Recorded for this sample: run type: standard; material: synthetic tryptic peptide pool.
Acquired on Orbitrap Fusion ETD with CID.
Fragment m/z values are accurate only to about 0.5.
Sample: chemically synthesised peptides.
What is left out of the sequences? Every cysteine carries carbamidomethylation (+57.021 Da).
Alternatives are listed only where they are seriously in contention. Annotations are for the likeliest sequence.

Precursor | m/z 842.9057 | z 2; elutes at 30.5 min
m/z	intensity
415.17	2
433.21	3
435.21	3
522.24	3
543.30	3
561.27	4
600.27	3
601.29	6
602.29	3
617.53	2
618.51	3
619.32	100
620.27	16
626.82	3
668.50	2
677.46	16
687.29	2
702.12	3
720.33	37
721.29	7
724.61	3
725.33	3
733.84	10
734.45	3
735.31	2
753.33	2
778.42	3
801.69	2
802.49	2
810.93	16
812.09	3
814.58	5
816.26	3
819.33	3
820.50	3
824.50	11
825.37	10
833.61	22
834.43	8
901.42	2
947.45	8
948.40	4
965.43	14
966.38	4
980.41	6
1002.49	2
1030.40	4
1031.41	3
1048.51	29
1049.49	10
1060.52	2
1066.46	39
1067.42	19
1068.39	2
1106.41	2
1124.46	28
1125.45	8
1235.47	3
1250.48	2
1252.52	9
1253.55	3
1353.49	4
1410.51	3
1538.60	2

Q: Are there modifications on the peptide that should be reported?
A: Yes, specifically oxidation on M8.

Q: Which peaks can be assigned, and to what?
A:
435.21  y3+
522.24  y4+
619.32  y5+
720.33  y6+
980.41  y8+
1067.42  y9+
1124.46  y10+
1252.52  y11+
626.82  y11++
1353.49  y12+
677.46  y12++
733.84  y13++
433.21  b4+
561.27  b5+
965.43  b9+
1066.46  b10+
1250.48  b12+
1410.51  b13+
1538.60  b14+
816.26  y7-NH3+
1106.41  y10-H2O+
1235.47  y11-NH3+
415.17  b4-H2O+
543.30  b5-H2O+
600.27  b6-H2O+
687.29  b7-H2O+
947.45  b9-H2O+
1048.51  b10-H2O+
620.27  y5+ isotope
721.29  y6+ isotope
966.38  b9+ isotope
1068.39  y9+ isotope
1125.45  y10+ isotope
1253.55  y11+ isotope

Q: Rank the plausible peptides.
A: FALTQGSM(ox)ITPSCQK
ID confidence: firm, 99%